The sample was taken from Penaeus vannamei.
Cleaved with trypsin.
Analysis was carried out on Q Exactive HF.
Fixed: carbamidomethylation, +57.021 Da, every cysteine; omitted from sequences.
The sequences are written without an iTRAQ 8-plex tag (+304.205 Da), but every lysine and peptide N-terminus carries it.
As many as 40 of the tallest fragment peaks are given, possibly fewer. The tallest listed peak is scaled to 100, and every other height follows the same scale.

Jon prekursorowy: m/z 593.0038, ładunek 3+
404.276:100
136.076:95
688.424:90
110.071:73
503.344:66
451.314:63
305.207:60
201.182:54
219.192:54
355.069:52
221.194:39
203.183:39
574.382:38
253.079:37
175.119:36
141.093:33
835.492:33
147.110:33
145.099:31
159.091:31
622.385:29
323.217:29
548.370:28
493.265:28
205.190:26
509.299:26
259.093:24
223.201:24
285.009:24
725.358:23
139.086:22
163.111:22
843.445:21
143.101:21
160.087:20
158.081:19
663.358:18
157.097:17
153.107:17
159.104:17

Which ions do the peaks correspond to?
- b1, 404.276
- imm. Y, 136.076
- b4, 688.424
- b2, 503.344
- b3, 574.382
- b5, 835.492
- y4, 843.445

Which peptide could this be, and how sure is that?
VVANFVKDNY
Assignment confidence: confident

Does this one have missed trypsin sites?
1 missed: after K7.